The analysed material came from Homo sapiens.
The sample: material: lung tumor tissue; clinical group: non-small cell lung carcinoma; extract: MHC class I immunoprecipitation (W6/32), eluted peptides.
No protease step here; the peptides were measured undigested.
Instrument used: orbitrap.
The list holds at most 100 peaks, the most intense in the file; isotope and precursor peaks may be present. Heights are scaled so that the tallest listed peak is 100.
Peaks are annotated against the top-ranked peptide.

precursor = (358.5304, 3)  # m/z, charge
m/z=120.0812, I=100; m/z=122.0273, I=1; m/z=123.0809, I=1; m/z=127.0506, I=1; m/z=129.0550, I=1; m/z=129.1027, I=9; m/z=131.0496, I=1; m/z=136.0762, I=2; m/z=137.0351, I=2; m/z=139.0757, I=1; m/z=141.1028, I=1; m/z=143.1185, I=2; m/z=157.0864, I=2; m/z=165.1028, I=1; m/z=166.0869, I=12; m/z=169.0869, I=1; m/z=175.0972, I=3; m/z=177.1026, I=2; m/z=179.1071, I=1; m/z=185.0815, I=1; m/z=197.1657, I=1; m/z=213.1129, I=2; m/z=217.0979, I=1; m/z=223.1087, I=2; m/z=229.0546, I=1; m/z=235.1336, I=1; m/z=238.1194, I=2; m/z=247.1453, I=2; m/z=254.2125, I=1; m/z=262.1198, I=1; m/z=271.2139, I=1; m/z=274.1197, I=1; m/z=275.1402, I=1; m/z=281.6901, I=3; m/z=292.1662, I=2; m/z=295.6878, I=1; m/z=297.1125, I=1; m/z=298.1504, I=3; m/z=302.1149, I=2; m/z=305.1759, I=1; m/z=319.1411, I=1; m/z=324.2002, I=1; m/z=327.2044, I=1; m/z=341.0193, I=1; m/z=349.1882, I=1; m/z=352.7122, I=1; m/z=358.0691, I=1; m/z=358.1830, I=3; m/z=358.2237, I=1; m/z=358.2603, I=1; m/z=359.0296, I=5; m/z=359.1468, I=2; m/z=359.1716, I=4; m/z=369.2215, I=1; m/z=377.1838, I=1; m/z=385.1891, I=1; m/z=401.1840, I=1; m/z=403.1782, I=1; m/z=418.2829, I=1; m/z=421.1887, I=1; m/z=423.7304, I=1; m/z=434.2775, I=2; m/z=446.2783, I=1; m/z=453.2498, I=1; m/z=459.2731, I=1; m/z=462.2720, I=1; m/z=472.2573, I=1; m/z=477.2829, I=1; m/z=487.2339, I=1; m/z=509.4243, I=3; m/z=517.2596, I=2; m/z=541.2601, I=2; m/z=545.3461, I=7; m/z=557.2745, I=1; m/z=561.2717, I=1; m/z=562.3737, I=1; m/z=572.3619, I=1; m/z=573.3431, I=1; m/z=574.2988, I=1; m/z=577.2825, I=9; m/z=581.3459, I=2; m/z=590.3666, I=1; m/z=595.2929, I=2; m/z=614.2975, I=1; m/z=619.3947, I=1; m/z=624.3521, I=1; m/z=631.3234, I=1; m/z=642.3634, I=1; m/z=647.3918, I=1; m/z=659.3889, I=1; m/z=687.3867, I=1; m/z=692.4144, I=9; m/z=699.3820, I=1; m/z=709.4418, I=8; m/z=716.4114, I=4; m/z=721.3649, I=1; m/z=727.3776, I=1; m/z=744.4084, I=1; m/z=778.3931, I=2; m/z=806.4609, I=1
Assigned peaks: 166.0869 (y1) | 223.1087 (y2) | 292.1662 (b2) | 477.2829 (b4) | 590.3666 (b5) | 295.6878 (b5^2+) | 369.2215 (b6^2+) | 319.1411 (y3-H2O) | 275.1402 (b2-NH3) | 459.2731 (b4-H2O) | 572.3619 (b5-H2O) | 573.3431 (b5-NH3) | 562.3737 (a5) | 262.1198 (internal FN) | 349.1882 (internal YKG) | 446.2783 (internal KGIF) | 462.2720 (internal YKGI) | 120.0812 (Imm-F) | 136.0762 (Imm-Y)
Sequence: KYKGIFNGF - very high
Mods: none
Calculated mass: 1072.5706 Da
Explained intensity: 48%
Bonds covered: 6 of 8
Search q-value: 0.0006
Precursor neutral mass: 1072.569 Da
Residues the ladder does not order: K1-Y2, K3-G4